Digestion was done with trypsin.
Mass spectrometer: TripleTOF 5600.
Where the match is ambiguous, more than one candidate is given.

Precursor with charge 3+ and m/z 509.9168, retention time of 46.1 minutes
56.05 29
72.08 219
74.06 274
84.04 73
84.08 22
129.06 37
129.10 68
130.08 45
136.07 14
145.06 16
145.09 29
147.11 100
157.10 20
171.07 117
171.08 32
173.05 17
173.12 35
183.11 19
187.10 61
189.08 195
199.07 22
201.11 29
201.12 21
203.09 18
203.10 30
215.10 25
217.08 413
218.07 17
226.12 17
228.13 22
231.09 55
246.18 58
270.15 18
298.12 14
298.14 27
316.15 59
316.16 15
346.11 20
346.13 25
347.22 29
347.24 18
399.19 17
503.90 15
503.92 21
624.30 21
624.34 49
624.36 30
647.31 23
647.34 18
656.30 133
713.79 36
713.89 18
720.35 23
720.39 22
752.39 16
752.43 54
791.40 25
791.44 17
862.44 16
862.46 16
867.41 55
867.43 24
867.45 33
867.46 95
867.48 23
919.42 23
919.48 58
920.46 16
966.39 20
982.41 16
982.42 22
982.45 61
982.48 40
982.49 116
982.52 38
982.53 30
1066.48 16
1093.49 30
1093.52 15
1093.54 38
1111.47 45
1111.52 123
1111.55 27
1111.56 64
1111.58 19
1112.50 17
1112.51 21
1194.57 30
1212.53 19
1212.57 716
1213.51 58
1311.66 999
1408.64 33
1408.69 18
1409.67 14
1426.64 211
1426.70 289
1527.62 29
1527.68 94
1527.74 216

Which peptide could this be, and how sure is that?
{"TDVTEDDKNYTVK": "confident"}

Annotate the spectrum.
y1	147.11
y1++	74.06
y2	246.18
y3	347.22
y5	624.34
y6	752.43
y7	867.45
y8	982.49
y9	1111.52
y10	1212.57
y11	1311.66
y12	1426.70
b2	217.08
b3	316.15
y1-NH3	130.08
y9-H2O	1093.52
y10-H2O	1194.57
y11-H2O++	647.31
y12-H2O	1408.64
y12-NH3	1409.67
b2-H2O	199.07
b3-H2O	298.14
b4-H2O	399.19
a2	189.08
parent-H2O+++	503.90
parent	1527.74
internal-VT	201.12
internal-TE-CO	203.10
internal-DV	215.10
internal-TE	231.09
internal-TED	346.13
V immonium	72.08
E-H2O immonium	84.04
K-NH3 immonium	84.08
Looks chimeric with: VGAATETELK [z=2] - b2 157.10, b3 228.13, y7 791.40, y8 862.46, y9 919.48